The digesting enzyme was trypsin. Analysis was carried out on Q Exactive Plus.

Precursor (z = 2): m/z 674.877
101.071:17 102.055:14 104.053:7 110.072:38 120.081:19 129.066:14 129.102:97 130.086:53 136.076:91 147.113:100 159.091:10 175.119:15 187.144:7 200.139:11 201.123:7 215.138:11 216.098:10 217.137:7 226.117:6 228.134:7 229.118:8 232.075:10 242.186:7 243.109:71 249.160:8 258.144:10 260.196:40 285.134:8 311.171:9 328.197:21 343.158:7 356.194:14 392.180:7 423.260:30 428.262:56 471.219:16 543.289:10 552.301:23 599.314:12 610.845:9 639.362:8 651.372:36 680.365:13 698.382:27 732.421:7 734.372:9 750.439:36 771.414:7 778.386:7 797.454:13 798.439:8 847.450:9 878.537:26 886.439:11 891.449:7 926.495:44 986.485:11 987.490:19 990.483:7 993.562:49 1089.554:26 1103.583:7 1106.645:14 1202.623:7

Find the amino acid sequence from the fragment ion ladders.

Converting the precursor at m/z 674.877 (2+) to neutral mass gives 1347.739 Da.

y ions in order from the C-terminus, measured from water plus a proton (19.018):
y1 147.113: +128.095 = K
y2 260.196: +113.083 = L/I
y3 423.260: +163.064 = Y
y4 552.301: +129.041 = E
y5 651.372: +99.071 = V
y6 750.439: +99.067 = V
y7 878.537: +128.098 = K
y8 993.562: +115.025 = D
y9 1106.645: +113.083 = L/I
Taking the last y ion from MH+ leaves 242.10 = maybe N + Q; order not shown

The b-ion series, read from the N-terminus, with a start of 1.007 (one proton):
b ion 129.066: +128.059 = maybe Q, or A + G; order not shown
b ion 243.109: +114.043 = N
b ion 356.194: +113.085 = L/I
b ion 471.219: +115.025 = D
b ion 599.314: +128.095 = K
b ion 698.382: +99.068 = V
b ion 797.454: +99.072 = V
b ion 926.495: +129.041 = E
b ion 1089.554: +163.059 = Y
Difference between MH+ less water and the last b ion: 241.18 = maybe K + L/I; order not shown

From these steps alone: (128.059 Da)NLDKVVEYLK. L stands for leucine or isoleucine, which have the same mass.

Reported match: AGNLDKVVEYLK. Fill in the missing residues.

128.059 = AG (calculated 128.059)
Whole peptide: calculated 1347.740 Da, measured 1347.739.

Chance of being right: 99%
Ion assignments:
  147.113 y1
  260.196 y2
  423.260 y3
  552.301 y4
  651.372 y5
  750.439 y6
  878.537 y7
  993.562 y8
  1106.645 y9
  610.845 y10++
  639.362 y11++
  129.066 b2
  243.109 b3
  356.194 b4
  471.219 b5
  599.314 b6
  698.382 b7
  797.454 b8
  926.495 b9
  1089.554 b10
  129.102 y1-H2O
  130.086 y1-NH3
  242.186 y2-H2O
  101.071 a2
  328.197 a4
  200.139 internal NL-CO
  201.123 internal LD-CO
  228.134 internal NL
  229.118 internal LD
  343.158 internal NLD
  392.180 internal VEY
  102.055 immonium E
  136.076 immonium Y